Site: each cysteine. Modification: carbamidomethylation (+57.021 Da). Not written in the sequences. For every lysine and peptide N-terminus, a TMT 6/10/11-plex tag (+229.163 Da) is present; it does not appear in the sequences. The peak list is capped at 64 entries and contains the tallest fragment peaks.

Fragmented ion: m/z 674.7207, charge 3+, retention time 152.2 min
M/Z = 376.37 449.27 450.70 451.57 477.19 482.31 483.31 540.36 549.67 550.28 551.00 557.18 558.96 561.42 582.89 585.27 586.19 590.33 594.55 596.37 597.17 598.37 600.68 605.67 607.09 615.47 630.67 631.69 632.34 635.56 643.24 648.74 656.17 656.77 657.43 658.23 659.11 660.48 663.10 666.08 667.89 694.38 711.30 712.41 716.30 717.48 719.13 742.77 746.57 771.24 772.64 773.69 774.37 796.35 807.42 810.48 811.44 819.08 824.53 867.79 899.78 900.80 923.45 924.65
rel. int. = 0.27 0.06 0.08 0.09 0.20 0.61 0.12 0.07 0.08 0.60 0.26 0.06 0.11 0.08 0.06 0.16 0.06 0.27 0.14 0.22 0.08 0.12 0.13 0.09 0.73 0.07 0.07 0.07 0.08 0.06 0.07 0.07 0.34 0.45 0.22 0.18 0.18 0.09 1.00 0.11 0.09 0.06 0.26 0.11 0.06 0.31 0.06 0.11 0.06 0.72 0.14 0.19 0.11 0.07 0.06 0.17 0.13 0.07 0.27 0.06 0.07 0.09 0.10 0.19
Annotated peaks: 607.09 b9++ | 771.24 b13++ | 482.31 y4 | 550.28 b8++ | 656.77 b10++ | 711.30 y7 | 596.37 y6 | 924.65 b16++ | 810.48 y8 | 483.31 y4 M+1 | 712.41 y7 M+1 | 923.45 y9 | 597.17 y6 M+1 | 694.38 y7-NH3
Rank 1: SLLEVEQALVDGGPPLR
Confidence: probable, 90%
Calculated monoisotopic mass: 2021.1360 Da
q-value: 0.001
Taxon: Paratrimastix pyriformis
Precursor neutral mass: 2021.140 Da

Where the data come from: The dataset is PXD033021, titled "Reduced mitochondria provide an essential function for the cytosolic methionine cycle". The biological source of the sample is Paratrimastix pyriformis. The peptides come from proteins digested with trypsin. Run on Orbitrap Fusion, fragmented with CID. The fragment scans are low resolution (about ±0.5 m/z).